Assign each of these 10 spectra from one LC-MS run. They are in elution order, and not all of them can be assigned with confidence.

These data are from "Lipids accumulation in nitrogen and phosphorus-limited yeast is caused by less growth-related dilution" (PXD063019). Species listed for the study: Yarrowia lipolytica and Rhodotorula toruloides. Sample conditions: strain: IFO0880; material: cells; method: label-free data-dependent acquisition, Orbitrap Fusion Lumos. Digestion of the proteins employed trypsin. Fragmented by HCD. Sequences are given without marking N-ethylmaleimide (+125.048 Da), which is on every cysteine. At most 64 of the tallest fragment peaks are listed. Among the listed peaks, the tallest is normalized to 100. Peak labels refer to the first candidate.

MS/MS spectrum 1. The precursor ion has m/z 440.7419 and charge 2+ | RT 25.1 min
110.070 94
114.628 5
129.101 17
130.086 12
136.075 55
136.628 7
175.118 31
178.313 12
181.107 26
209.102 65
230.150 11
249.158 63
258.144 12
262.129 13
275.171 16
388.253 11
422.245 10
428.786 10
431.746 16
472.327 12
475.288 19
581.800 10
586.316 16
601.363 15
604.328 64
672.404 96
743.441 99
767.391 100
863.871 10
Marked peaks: 275.171: y2 +QK, 388.253: y3 +I, 475.288: y4 +S, 604.328: y5 +E, 767.391: y6 +Y, 129.101: y1-H2O, 130.086: y1-NH3, 258.144: y2-NH3, 586.316: y5-H2O, 249.158: a2, 136.075: Imm-Y
Proposed sequence: IYESIQK
Match confidence: 95%
Molecular formula: C40H65N9O13
Monoisotopic mass: 879.4702 Da

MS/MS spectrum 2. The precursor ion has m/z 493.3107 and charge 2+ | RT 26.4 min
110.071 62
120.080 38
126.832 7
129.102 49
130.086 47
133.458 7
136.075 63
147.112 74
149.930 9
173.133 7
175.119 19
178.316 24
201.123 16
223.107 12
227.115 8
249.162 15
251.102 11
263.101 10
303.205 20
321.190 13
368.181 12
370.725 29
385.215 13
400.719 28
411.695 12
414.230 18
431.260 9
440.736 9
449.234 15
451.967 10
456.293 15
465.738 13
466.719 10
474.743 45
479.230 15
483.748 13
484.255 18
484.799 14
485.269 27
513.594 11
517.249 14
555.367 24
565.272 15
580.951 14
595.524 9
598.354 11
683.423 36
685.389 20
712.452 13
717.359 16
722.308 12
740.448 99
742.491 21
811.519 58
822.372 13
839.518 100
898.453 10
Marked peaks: 147.112: y1 +K, 303.205: y3 +GV, 431.260: y4 +Q, 742.491: y7 +LVV, 456.293: b4, 555.367: b5 +V, 683.423: b6 +Q, 740.448: b7 +G, 370.725: b7++, 839.518: b8 +V, 129.102: y1-H2O, 130.086: y1-NH3, 414.230: y4-NH3, 227.115: b2-NH3, 712.452: a7, 811.519: a8, 484.799: p-NH3++
Proposed sequence: SRLVVQGVK
Match confidence: 90%
Molecular formula: C43H80N14O12
Monoisotopic mass: 984.6080 Da

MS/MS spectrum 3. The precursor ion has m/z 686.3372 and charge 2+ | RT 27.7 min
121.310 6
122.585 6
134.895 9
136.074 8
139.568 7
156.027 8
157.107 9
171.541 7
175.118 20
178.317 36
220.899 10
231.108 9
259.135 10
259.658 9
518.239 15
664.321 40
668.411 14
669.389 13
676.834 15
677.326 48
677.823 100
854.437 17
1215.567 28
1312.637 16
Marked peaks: 175.118: y1 +R, 854.437: y7, 1215.567: y10 +TME, 518.239: b4, 157.107: y1-H2O, 259.135: y2-NH3, 677.326: p-H2O++, 677.823: p-NH3++, 136.074: Imm-Y
Proposed sequence: RTMELYSNTTR
Match confidence: 80%
Not ruled out: other (20%)

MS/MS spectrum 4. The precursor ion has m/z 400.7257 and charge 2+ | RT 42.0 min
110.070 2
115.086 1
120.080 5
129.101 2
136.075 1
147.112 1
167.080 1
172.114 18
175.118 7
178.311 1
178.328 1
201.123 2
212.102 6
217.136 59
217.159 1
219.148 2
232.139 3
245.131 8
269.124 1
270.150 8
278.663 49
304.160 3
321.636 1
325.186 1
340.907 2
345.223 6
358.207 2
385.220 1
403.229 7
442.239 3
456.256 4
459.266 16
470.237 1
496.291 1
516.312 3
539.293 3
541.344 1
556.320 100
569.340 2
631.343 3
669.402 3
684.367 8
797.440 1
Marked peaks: 175.118: y1 +R, 232.139: y2 +G, 345.223: y3 +L, 459.266: y4 +N, 556.320: y5 +P, 278.663: y5++, 669.402: y6 +L, 245.131: b2 +ML, 442.239: y4-NH3, 539.293: y5-NH3, 270.150: y5-NH3++, 217.136: a2, 212.102: internal PN, 325.186: internal LPN
Proposed sequence: MLPNLGR
Match confidence: 98%
Molecular formula: C34H61N11O9S
Monoisotopic mass: 799.4374 Da

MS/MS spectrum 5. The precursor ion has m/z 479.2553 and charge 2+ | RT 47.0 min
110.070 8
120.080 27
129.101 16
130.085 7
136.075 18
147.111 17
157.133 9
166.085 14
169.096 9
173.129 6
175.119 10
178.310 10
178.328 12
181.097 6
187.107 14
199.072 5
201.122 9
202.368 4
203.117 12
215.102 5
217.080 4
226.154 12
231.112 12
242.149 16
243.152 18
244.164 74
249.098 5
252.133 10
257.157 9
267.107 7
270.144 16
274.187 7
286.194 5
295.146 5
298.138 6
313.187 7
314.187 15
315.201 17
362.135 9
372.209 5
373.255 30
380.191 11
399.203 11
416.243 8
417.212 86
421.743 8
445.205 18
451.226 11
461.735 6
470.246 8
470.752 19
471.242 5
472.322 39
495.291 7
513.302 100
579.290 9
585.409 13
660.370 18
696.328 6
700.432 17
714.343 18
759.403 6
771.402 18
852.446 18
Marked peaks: no ion series assigned
Proposed sequence: no reliable match
Some peaks fit a peptide that may have been co-isolated: EHIAQGTDIVVVR (3+, m/z 479.60): 175.119: y1, 267.107: b2, 274.187: y2, 373.255: y3, 380.191: b3, 451.226: b4, 472.322: y4, 579.290: b5, 585.409: y5, 700.432: y6

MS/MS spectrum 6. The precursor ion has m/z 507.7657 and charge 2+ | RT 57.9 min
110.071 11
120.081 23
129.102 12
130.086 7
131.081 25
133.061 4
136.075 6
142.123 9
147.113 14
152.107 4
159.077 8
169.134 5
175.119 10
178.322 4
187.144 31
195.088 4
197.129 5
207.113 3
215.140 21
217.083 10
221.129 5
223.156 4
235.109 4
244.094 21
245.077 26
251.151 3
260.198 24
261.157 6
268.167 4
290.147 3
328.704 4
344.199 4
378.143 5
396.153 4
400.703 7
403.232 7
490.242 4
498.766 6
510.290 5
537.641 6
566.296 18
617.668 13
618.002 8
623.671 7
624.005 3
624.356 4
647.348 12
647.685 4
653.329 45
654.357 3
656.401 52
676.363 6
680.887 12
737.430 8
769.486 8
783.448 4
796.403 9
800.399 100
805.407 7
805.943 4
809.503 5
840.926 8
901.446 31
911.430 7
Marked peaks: 175.119: y1 +R, 290.147: y2 +D, 403.232: y3 +L, 566.296: y4 +Y, 653.329: y5 +S, 800.399: y6 +F, 400.703: y6++, 901.446: y7 +T, 215.140: b2 +LT, 197.129: b2-H2O, 344.199: b3-H2O, 187.144: a2, 498.766: p-H2O++, 207.113: internal FS-CO, 235.109: internal FS, 120.081: Imm-F, 136.075: Imm-Y
Proposed sequence: LTFSYLDR
Match confidence: 99%
Molecular formula: C47H71N11O14
Monoisotopic mass: 1013.5182 Da

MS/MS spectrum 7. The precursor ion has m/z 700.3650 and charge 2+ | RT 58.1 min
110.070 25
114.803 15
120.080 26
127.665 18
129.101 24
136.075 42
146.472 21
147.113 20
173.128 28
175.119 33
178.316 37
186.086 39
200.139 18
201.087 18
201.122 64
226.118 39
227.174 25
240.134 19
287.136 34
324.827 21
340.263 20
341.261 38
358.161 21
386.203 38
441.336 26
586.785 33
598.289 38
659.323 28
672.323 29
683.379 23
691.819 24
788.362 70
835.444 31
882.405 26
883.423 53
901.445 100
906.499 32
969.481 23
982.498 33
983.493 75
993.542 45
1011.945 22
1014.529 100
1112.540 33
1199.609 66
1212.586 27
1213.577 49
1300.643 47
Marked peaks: 147.113: y1 +K, 659.323: y5, 788.362: y6 +E, 901.445: y7 +I, 1014.529: y8 +I, 1199.609: y10 +GQ, 201.122: b2 +VT, 386.203: b4 +GQ, 129.101: y1-H2O, 240.134: b3-H2O, 173.128: a2, 287.136: internal TGQ
Proposed sequence: VTGQIIENCGLK
Match confidence: 99%
Molecular formula: C60H102N16O20S
Monoisotopic mass: 1398.7177 Da

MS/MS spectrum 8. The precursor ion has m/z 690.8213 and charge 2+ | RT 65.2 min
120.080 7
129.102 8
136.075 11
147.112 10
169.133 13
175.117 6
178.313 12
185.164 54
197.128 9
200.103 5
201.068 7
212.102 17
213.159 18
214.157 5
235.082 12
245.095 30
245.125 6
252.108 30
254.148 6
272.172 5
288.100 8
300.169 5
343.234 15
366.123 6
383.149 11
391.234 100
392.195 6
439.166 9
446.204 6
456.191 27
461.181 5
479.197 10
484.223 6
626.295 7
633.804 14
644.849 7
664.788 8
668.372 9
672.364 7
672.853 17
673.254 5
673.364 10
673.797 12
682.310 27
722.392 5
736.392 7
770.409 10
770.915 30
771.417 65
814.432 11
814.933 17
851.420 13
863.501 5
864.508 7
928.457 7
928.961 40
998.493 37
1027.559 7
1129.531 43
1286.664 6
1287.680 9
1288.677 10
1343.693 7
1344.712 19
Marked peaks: 175.117: y1 +R, 736.392: y6, 851.420: y7 +D, 998.493: y8 +F, 1129.531: y9 +M, 633.804: y10++ +H, 252.108: b2 +NH, 383.149: b3 +M, 235.082: b2-NH3, 366.123: b3-NH3, 682.310: p-NH3++, 120.080: Imm-F
Proposed sequence: NHMFDATEIFR
Match confidence: 95%
Molecular formula: C61H89N17O18S
Monoisotopic mass: 1379.6292 Da

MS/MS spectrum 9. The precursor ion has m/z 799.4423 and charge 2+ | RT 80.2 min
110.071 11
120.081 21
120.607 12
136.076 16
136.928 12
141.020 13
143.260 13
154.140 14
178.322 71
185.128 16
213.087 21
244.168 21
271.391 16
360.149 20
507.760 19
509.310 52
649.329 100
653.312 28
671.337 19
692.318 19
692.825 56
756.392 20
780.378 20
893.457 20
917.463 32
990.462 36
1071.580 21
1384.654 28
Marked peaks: no ion series assigned
Proposed sequence: unknown

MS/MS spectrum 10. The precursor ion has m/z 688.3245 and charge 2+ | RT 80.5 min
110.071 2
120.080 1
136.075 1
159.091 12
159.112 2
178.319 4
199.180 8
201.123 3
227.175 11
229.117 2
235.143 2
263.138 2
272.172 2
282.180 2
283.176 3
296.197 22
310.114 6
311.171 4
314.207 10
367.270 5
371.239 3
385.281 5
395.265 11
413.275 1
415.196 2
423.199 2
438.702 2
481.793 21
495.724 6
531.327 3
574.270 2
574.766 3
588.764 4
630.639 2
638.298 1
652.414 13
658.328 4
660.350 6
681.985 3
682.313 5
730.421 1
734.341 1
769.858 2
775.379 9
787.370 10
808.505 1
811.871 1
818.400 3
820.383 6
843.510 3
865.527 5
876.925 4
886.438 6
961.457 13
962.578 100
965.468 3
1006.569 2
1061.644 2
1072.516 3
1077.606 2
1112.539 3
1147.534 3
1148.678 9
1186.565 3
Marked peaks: 371.239: y3 +PVR, 660.350: y6 +GTM, 775.379: y7 +D, 961.457: y8 +W, 1147.534: y9 +W, 574.270: y9++, 229.117: b2 +DL, 415.196: b3 +W, 201.123: a2, 159.091: Imm-W
Proposed sequence: DLWWDGTMPVR
Match confidence: 75%
Not ruled out: other (25%)
Probable second peptide in the scan: DGHLTASGHNWVEGQGSGPR (3+, m/z 687.99): 272.172: y2, 310.114: b3, 423.199: b4, 658.328: y7, 682.313: b7, 787.370: y8, 886.438: y9, 1072.516: y10, 1186.565: y11